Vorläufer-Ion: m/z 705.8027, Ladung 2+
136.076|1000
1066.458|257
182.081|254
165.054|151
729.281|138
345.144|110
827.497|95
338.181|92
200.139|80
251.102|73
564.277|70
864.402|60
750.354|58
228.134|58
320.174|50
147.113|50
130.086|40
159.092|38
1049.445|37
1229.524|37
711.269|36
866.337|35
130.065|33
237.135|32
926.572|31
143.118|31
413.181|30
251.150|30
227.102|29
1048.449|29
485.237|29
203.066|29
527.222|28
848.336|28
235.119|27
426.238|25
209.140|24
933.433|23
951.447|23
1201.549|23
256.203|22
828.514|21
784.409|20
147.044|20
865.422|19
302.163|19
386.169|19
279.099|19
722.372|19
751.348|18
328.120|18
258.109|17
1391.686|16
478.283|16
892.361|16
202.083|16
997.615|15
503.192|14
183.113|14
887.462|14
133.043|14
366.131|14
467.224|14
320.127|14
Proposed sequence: LSHPEWNSDYY, probability 99%
Explained intensity: 68% | Backbone bonds with an ion: 6 of 10 | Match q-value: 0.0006 | Source protein: Collagen alpha-2(I) chain (Col1a2, Q01149) | Position in protein: 1174-1184 | Taxon: Mus musculus | Observed mass: 1409.591 Da | Peptide ends: one end was not made by the enzyme | Stretches of unproven order: L1-H3, P4-E5, S8-D9
Fragment annotation: y1 = 182.081 | y2 = 345.144 | b3 = 338.181 | b5 = 564.277 | b6 = 750.354 | b7 = 864.402 | b9 = 1066.458 | b10 = 1229.524 | b2-18 = 183.113 | b3-18 = 320.174 | b8-18 = 933.433 | b9-18 = 1048.449 | b9-17 = 1049.445 | internal NS = 202.083 | internal SD = 203.066 | internal PE = 227.102 | internal HP = 235.119 | internal DY-28 = 251.102 | internal DY = 279.099 | internal SDY = 366.131 | internal PEW = 413.181 | internal WNSD = 503.192 | internal PEWN = 527.222 | internal PEWNSD = 729.281 | immonium Y = 136.076 | immonium W = 159.092

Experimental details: Sample species: Mus musculus. The protein sample was treated with trypsin for digestion. Which instrument and fragmentation? Q Exactive and HCD.